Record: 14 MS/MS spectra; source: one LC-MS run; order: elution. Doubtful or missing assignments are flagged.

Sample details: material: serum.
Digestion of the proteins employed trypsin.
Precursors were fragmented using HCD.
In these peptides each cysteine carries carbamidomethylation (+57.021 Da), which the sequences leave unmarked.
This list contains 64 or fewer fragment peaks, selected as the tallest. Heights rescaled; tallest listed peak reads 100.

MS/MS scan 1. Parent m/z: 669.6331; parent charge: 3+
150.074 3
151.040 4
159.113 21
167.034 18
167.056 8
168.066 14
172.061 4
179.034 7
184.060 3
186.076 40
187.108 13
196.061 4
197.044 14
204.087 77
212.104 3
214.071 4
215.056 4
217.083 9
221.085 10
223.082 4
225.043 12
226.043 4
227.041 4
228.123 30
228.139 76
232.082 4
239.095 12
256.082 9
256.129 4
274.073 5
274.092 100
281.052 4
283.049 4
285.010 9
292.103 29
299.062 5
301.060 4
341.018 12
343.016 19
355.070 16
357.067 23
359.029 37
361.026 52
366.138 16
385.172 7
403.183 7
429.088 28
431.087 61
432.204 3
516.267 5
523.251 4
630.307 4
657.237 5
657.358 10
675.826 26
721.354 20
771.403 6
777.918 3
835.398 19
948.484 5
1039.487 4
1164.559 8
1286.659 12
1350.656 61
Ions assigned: y(4) (523.25) | y(6) (721.35) | y(7) (835.40) | y(8) (948.48) | y(10) (1164.56) | b(2) (187.11) | b(4) (403.18) | b(5) (516.27) | b(6) (630.31) | y(6)-CH4SO (657.36) | y(7)-CH4SO (771.40) | b(3)-H2O (256.13) | b(4)-H2O (385.17) | a(2) (159.11) | ox HexNAc-2H2O (168.07) | ox HexNAc-H2O (186.08) | ox HexNAc (204.09) | ox NeuAc-H2O (274.09) | ox NeuAc (292.10) | ox HexHexNAc (366.14) | ox HexHexNAcNeuAc (657.24) | Y0²⁺ (675.83) | Y0 (1350.66) | int. NP (212.10) | int. SE (217.08)
Likeliest peptide: SVSEINPTTQM(ox)K with O-linked sugar of composition HexNAc1Hex1NeuAc1 (+656.228 Da) (unlocalised)
Confidence: fairly confident
Close rivals: none

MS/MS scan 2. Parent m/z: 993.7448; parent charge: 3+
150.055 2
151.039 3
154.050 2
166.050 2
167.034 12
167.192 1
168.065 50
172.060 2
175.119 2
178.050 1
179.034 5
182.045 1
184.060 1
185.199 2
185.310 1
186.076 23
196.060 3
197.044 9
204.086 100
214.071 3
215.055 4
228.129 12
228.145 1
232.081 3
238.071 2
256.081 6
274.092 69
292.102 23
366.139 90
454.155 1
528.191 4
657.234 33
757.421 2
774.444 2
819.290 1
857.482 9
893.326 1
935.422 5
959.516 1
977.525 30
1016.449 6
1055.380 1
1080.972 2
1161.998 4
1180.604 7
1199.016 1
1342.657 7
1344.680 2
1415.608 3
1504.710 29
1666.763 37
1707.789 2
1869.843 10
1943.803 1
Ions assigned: nothing assigned
Likeliest peptide: unknown

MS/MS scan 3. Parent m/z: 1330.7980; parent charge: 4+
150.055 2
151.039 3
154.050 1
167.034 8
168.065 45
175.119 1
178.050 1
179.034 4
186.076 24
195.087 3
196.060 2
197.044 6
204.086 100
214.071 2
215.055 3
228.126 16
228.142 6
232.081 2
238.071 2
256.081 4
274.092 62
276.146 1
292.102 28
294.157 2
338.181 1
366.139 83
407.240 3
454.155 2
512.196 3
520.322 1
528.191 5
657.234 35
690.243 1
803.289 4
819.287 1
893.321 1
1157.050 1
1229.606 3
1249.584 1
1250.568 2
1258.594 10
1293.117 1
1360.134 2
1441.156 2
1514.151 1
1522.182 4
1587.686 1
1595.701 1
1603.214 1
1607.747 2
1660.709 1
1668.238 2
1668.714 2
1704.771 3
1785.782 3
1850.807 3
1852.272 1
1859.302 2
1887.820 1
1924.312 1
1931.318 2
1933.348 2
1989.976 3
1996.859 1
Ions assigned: y(1) (175.12) | y(2) (338.18) | b(2) (195.09) | b(3) (294.16) | b(4) (407.24) | b(5) (520.32) | b(3)-H2O (276.15) | ox HexNAc-2H2O (168.07) | ox HexNAc-H2O (186.08) | ox HexNAc (204.09) | ox NeuAc-H2O (274.09) | ox NeuAc (292.10) | ox HexHexNAc (366.14) | ox HexHexNAcFuc (512.20) | ox Hex2HexNAc (528.19) | ox HexHexNAcNeuAc (657.23) | Y0²⁺ (1157.05) | Y1²⁺ (1258.59) | Y2²⁺ (1360.13) | Y3²⁺ (1441.16) | Y4²⁺ (1522.18) | Y5²⁺ (1603.21)
Likeliest peptide: HGVIISSTVDTYEN(HexNAc5Hex6Fuc1NeuAc3)GSSVEYR
Confidence: fairly confident
Close rivals: none
Modifications: an N-glycan of composition HexNAc5Hex6Fuc1NeuAc3 on N14
Share of listed intensity explained: 79%

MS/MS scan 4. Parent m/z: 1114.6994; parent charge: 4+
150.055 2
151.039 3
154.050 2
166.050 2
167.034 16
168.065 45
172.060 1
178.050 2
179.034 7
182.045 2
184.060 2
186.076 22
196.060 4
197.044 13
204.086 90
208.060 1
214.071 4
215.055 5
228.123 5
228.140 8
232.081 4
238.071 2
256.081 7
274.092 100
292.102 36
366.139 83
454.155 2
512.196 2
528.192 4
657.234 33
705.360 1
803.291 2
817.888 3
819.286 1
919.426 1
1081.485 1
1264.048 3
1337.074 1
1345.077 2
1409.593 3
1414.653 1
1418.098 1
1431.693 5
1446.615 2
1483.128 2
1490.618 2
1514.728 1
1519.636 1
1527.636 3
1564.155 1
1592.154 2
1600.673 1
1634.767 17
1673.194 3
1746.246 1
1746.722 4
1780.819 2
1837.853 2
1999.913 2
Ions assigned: nothing assigned
Likeliest peptide: no peptide assigned

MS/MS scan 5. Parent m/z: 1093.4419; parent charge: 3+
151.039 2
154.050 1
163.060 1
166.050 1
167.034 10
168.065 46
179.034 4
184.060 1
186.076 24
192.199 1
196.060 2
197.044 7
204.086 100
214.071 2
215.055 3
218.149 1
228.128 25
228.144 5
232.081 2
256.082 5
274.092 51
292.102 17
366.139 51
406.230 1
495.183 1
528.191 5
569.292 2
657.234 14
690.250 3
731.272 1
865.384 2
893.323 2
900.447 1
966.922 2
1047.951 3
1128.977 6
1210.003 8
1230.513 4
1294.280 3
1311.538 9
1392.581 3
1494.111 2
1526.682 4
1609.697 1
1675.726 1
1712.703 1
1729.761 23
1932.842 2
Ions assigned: y(2) (218.15) | y(4) (406.23) | y(5) (569.29) | y(8) (900.45) | ox HexNAc-2H2O (168.07) | ox HexNAc-H2O (186.08) | ox HexNAc (204.09) | ox NeuAc-H2O (274.09) | ox NeuAc (292.10) | ox HexHexNAc (366.14) | ox Hex2HexNAc (528.19) | ox HexHexNAcNeuAc (657.23) | Y1²⁺ (865.38) | Y2²⁺ (966.92) | Y3²⁺ (1047.95) | Y4²⁺ (1128.98) | Y5²⁺ (1210.00) | Y0 (1526.68) | Y1 (1729.76) | Y2 (1932.84)
Likeliest peptide: YDFN(HexNAc4Hex4NeuAc1)SSMLYSTAK
Confidence: fairly confident
Close rivals: none
Modifications: an N-glycan of composition HexNAc4Hex4NeuAc1 on N4
Share of listed intensity explained: 78%

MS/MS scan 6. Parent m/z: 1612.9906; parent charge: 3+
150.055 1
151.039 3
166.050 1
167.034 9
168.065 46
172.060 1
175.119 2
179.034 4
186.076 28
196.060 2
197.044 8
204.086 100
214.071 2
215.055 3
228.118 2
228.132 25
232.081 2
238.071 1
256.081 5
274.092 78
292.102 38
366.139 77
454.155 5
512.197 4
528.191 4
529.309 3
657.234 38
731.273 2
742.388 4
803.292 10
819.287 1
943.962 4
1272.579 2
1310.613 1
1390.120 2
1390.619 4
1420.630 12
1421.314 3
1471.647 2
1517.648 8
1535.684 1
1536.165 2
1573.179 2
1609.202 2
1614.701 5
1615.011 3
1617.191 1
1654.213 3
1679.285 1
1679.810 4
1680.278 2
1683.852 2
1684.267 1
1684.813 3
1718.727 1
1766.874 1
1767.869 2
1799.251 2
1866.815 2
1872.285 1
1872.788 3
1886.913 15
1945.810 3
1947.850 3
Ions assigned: y(1) (175.12) | y(5) (742.39) | y(10) (1272.58) | ox HexNAc-2H2O (168.07) | ox HexNAc-H2O (186.08) | ox HexNAc (204.09) | ox NeuAc-H2O (274.09) | ox NeuAc (292.10) | ox HexHexNAc (366.14) | ox HexHexNAcFuc (512.20) | ox Hex2HexNAc (528.19) | ox HexHexNAcNeuAc (657.23) | Y1²⁺ (943.96) | Y0 (1683.85) | Y1 (1886.91) | int. NL (228.13)
Likeliest peptide: LANLTQGEDQYYLR carrying about 3153 Da of N-glycan of unsettled composition
Confidence: fairly confident
Close rivals: none

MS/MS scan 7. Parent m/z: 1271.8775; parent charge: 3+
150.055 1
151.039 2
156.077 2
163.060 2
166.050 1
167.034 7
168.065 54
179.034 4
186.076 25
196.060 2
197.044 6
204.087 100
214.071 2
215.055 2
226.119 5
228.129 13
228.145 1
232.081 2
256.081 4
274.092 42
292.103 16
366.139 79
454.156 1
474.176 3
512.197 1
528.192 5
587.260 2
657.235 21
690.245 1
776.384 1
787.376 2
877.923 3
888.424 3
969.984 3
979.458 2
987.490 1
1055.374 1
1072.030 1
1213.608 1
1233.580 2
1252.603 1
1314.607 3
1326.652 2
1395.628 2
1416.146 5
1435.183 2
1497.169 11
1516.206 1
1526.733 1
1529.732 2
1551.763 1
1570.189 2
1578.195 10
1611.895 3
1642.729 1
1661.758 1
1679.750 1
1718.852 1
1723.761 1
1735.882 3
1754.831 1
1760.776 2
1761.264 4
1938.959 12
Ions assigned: y(1) (156.08) | y(4) (474.18) | y(5) (587.26) | y(7) (787.38) | y(8) (888.42) | y(9) (987.49) | y(12) (1326.65) | y(14) (1551.76) | y(14)²⁺ (776.38) | ox HexNAc-2H2O (168.07) | ox HexNAc-H2O (186.08) | ox HexNAc (204.09) | ox HexHexNAc (366.14) | ox HexHexNAcFuc (512.20) | ox Hex2HexNAc (528.19) | Y1²⁺ (969.98) | Y4²⁺ (1233.58) | Y5²⁺ (1314.61) | Y0 (1735.88) | Y1 (1938.96) | int. PQ (226.12)
Likeliest peptide: ALPQPQNVTSLLGCTH, glycosylated (about 2077 Da of glycan, composition uncertain), taking the precursor as the M+1 isotope peak
Confidence: fairly confident
Close rivals: none

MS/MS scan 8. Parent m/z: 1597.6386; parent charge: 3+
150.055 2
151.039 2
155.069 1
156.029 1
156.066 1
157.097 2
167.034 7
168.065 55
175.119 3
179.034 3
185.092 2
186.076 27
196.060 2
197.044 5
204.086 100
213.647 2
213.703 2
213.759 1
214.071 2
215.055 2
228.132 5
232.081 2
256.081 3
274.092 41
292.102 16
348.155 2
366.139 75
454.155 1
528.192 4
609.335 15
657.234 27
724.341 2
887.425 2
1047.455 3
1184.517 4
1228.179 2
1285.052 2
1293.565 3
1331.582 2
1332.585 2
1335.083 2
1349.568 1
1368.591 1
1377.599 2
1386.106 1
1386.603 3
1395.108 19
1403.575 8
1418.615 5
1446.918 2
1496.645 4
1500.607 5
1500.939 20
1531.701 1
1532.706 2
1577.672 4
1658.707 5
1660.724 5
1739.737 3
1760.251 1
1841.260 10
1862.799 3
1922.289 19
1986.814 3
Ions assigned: y(1) (175.12) | y(5) (609.34) | y(7) (887.43) | y(8) (1047.46) | y(9) (1184.52) | y(10) (1331.58) | y(11) (1418.62) | y(12) (1531.70) | b(2) (185.09) | b(3) (348.16) | a(2) (157.10) | ox HexNAc-2H2O (168.07) | ox HexNAc-H2O (186.08) | ox HexNAc (204.09) | ox NeuAc-H2O (274.09) | ox NeuAc (292.10) | ox HexHexNAc (366.14) | ox Hex2HexNAc (528.19) | ox HexHexNAcNeuAc (657.23) | Y0²⁺ (1293.57) | Y1²⁺ (1395.11) | Y2²⁺ (1496.65) | Y3²⁺ (1577.67) | Y4²⁺ (1658.71) | Y5²⁺ (1739.74) | y(10)+i (1332.59) | y(12)+i (1532.71)
Likeliest peptide: SPYYN(HexNAc4Hex5NeuAc2)VSDEISFHCYDGYTLR
Confidence: fairly confident
Close rivals: none
Modifications: an N-glycan of composition HexNAc4Hex5NeuAc2 on N5
Share of listed intensity explained: 76%

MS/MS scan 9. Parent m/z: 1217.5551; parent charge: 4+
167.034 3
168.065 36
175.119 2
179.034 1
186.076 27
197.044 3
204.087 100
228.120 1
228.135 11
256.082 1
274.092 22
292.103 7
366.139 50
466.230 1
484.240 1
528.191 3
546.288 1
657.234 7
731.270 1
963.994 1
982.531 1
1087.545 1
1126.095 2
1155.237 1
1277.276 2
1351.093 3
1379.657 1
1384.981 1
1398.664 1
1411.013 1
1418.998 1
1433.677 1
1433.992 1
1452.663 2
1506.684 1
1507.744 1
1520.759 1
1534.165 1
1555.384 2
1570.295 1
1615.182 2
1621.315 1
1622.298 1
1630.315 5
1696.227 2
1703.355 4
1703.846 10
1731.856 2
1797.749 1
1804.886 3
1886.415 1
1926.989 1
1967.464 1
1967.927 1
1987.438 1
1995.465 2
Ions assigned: nothing assigned
Likeliest peptide: no confident match

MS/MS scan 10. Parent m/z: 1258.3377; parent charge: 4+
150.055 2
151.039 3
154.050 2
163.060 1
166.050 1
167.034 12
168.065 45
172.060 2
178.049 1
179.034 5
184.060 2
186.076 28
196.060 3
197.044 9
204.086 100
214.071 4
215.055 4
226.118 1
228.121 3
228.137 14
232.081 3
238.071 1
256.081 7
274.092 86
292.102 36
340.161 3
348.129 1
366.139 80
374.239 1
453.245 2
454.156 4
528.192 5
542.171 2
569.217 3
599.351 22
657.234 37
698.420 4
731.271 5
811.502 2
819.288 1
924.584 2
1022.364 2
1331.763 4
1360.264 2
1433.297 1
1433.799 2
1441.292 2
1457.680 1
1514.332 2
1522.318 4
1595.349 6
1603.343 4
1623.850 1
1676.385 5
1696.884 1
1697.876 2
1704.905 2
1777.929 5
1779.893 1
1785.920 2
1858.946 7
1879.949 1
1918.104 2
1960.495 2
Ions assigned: y(3) (374.24) | y(5) (599.35) | y(6) (698.42) | y(7) (811.50) | y(8) (924.58) | ox HexNAc-2H2O (168.07) | ox HexNAc-H2O (186.08) | ox HexNAc (204.09) | ox NeuAc-H2O (274.09) | ox NeuAc (292.10) | ox HexHexNAc (366.14) | ox Hex2HexNAc (528.19) | ox HexHexNAcNeuAc (657.23) | Y1+Fuc²⁺ (1331.76) | Y2²⁺ (1360.26) | Y2+Fuc²⁺ (1433.30) | Y3²⁺ (1441.29) | Y4²⁺ (1522.32) | Y5²⁺ (1603.34) | int. PQ (226.12) | int. PQN (340.16) | int. PQNL (453.25) | Y2+Fuc²⁺+i (1433.80)
Likeliest peptide: VGQLQLSHN(HexNAc5Hex6Fuc1NeuAc2)LSLVILVPQNLK with an M+1 precursor
Confidence: fairly confident
Close rivals: none
Modifications: an N-glycan of composition HexNAc5Hex6Fuc1NeuAc2 on N9
Share of listed intensity explained: 78%

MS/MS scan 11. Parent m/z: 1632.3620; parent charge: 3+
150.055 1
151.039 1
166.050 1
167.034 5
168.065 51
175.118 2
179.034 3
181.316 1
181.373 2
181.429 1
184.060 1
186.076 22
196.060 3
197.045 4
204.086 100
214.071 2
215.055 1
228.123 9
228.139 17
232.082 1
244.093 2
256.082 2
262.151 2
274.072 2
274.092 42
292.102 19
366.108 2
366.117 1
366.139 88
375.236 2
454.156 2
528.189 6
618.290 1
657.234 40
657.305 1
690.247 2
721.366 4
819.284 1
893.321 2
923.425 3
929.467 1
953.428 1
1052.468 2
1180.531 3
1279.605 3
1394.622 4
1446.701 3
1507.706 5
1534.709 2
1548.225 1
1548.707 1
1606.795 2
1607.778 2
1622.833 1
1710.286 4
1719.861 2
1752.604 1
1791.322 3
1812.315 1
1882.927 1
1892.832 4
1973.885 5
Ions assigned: y(1) (175.12) | y(2) (262.15) | y(3) (375.24) | y(6) (721.37) | y(8) (923.43) | y(9) (1052.47) | y(10) (1180.53) | y(11) (1279.61) | y(12) (1394.62) | y(13) (1507.71) | y(15) (1719.86) | y(16) (1882.93) | b(8)-NH3 (953.43) | ox HexNAc-2H2O (168.07) | ox HexNAc-H2O (186.08) | ox HexNAc (204.09) | ox NeuAc-H2O (274.09) | ox NeuAc (292.10) | ox HexHexNAc (366.14) | ox Hex2HexNAc (528.19) | ox HexHexNAcNeuAc (657.23) | Y1²⁺ (1446.70) | Y2²⁺ (1548.23) | Y4²⁺ (1710.29) | Y5²⁺ (1791.32) | int. EN (244.09)
Likeliest peptide: VEN(HexNAc4Hex5NeuAc2)TTVYYLVLDVQESDCSVLSR with an M+1 precursor
Confidence: fairly confident
Close rivals: none
Modifications: an N-glycan of composition HexNAc4Hex5NeuAc2 on N3
Share of listed intensity explained: 82%

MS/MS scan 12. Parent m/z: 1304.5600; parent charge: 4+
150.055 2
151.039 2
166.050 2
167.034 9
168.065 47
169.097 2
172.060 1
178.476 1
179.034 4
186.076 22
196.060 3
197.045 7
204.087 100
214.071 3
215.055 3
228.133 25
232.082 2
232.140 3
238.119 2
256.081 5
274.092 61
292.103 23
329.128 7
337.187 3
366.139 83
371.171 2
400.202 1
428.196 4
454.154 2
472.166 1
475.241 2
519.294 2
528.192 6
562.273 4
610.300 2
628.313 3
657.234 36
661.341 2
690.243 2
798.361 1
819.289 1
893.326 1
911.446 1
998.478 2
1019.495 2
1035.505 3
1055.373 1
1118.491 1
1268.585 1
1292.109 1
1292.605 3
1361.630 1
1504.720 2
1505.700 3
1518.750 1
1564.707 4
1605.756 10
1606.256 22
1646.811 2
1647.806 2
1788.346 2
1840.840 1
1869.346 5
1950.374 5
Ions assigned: y(2) (232.14) | y(4) (475.24) | y(5) (562.27) | y(6) (661.34) | y(9) (1035.51) | y(12) (1361.63) | b(6) (628.31) | b(8) (911.45) | b(9) (998.48) | b(13) (1518.75) | b(14) (1646.81) | b(6)-H2O (610.30) | ox HexNAc-2H2O (168.07) | ox HexNAc-H2O (186.08) | ox HexNAc (204.09) | ox NeuAc-H2O (274.09) | ox NeuAc (292.10) | ox HexHexNAc (366.14) | ox Hex2HexNAc (528.19) | ox HexHexNAcNeuAc (657.23) | Y1²⁺ (1605.76) | Y4²⁺ (1869.35) | Y5²⁺ (1950.37) | int. PA (169.10) | int. PAC (329.13) | int. PWS (371.17) | int. PACV (428.20) | Y1²⁺+i (1606.26) | b(14)+i (1647.81)
Likeliest peptide: SIPACVPWSPYLFQPNDTCIVSGWGR with an N-glycan of about 2206 Da, composition not settled, taking the precursor as the M+2 isotope peak
Confidence: fairly confident
Close rivals: none

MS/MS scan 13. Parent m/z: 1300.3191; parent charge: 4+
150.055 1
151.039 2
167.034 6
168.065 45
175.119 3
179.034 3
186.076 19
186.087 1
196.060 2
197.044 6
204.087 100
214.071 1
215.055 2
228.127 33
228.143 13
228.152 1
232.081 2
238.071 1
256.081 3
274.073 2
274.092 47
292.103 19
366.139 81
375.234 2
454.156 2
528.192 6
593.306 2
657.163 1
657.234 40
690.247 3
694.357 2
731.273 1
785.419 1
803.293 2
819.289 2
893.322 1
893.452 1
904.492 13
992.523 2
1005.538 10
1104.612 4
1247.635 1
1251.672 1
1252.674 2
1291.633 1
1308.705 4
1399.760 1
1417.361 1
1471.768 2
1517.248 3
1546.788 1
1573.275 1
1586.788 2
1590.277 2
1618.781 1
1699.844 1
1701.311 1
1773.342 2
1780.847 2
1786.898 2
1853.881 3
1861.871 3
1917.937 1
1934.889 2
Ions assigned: y(1) (175.12) | y(3) (375.23) | y(5) (593.31) | y(6) (694.36) | y(8) (904.49) | y(9) (1005.54) | y(10) (1104.61) | y(11) (1251.67) | y(12) (1308.71) | y(13) (1471.77) | y(14) (1586.79) | y(15) (1699.84) | y(16) (1786.90) | y(17) (1917.94) | b(2) (186.09) | b(8) (785.42) | ox HexNAc-2H2O (168.07) | ox HexNAc-H2O (186.08) | ox HexNAc (204.09) | ox NeuAc-H2O (274.09) | ox NeuAc (292.10) | ox HexHexNAc (366.14) | ox Hex2HexNAc (528.19) | ox HexHexNAcNeuAc (657.23) | Y1²⁺ (1517.25) | Y1+Fuc²⁺ (1590.28) | Y2²⁺ (1618.78) | Y4²⁺ (1780.85) | Y5²⁺ (1861.87) | y(11)+i (1252.67)
Likeliest peptide: ANLSSQALQMSLDYGFVTPLTSMSIR, glycosylated (about 2368 Da of glycan, composition uncertain)
Confidence: fairly confident
Close rivals: none

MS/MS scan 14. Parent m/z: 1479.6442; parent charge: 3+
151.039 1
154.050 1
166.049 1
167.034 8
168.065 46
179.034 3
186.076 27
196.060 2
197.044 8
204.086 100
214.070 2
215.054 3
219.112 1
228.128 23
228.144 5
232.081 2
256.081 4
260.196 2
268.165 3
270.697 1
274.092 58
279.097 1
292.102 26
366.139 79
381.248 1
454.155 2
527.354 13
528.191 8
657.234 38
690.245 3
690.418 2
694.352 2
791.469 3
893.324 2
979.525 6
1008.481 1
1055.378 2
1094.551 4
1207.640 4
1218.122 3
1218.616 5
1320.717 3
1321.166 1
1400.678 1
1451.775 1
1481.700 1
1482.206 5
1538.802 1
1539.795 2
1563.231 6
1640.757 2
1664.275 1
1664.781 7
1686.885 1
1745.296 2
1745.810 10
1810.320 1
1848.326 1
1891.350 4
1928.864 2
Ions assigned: y(2) (260.20) | y(5) (527.35) | y(6) (690.42) | y(7) (791.47) | y(9) (979.53) | y(10) (1094.55) | y(11) (1207.64) | y(12) (1320.72) | y(13) (1451.78) | y(14) (1538.80) | b(2) (219.11) | b(6) (694.35) | b(9)-NH3 (1008.48) | ox HexNAc-2H2O (168.07) | ox HexNAc-H2O (186.08) | ox HexNAc (204.09) | ox NeuAc-H2O (274.09) | ox NeuAc (292.10) | ox HexHexNAc (366.14) | ox Hex2HexNAc (528.19) | ox HexHexNAcNeuAc (657.23) | Y1²⁺ (1218.12) | Y3²⁺ (1400.68) | Y4²⁺ (1481.70) | int. PGI (268.17) | int. PGII (381.25) | Y1²⁺+i (1218.62) | y(14)+i (1539.80)
Likeliest peptide: AFITN(HexNAc4Hex5NeuAc2)FSMIIDGMTYPGIIK
Confidence: fairly confident
Close rivals: none
Modifications: an N-glycan of composition HexNAc4Hex5NeuAc2 on N5
Share of listed intensity explained: 79%